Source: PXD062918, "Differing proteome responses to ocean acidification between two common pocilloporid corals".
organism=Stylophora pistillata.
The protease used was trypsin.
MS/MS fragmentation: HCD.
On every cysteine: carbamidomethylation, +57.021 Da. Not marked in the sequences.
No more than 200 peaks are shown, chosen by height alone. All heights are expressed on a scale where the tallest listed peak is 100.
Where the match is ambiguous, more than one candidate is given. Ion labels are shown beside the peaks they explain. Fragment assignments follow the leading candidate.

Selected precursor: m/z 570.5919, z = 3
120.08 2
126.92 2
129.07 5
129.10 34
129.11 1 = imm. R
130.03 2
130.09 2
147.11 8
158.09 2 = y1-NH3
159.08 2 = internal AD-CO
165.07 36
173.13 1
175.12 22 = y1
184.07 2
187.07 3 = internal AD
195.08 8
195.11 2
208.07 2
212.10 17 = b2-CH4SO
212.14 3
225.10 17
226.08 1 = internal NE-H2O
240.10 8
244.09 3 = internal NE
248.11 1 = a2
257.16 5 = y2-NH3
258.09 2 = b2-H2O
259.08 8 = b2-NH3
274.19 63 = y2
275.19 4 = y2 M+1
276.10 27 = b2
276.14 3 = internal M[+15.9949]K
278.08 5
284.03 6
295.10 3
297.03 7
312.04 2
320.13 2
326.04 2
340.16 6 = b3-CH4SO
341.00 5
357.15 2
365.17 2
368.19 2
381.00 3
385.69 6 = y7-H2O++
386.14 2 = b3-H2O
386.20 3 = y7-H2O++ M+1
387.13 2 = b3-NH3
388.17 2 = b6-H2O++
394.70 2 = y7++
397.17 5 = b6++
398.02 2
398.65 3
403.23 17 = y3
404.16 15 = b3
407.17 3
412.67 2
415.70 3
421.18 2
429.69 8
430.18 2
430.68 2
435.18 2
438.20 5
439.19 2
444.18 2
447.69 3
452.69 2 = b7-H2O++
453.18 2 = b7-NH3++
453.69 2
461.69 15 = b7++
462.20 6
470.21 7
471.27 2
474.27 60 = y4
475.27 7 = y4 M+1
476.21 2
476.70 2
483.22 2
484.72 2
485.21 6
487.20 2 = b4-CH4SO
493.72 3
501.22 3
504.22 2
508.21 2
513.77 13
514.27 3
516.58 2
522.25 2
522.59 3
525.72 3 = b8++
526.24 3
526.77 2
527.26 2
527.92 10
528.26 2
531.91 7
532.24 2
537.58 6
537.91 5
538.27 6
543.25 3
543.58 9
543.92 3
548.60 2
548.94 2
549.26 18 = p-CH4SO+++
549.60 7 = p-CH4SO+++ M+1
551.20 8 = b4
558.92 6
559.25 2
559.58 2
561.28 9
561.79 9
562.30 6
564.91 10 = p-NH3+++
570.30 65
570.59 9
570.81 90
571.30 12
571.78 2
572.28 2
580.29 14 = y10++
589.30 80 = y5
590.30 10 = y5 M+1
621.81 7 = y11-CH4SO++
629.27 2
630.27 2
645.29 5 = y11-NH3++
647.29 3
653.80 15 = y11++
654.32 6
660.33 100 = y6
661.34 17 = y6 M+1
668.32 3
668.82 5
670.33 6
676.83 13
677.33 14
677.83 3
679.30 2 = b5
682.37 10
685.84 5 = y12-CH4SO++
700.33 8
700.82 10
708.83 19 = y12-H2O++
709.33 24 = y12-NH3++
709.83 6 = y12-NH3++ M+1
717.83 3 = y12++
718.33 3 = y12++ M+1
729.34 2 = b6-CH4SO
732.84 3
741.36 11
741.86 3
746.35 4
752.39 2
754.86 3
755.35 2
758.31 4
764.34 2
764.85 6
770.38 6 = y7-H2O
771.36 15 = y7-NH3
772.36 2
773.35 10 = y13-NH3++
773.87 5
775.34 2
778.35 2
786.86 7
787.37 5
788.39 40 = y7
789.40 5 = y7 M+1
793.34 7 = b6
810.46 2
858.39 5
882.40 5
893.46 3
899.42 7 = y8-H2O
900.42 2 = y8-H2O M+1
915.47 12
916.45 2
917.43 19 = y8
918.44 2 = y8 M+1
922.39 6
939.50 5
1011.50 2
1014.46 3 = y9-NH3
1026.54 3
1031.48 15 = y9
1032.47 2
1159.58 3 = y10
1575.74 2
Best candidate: M[+15.9949]QQM[+15.9949]KNEQADAEVR
Estimated probability: 99%
Modified residues: oxidation on M1 and oxidation on M4; Precursor error: +1.8 ppm; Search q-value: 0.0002; Observed mass: 1708.754 Da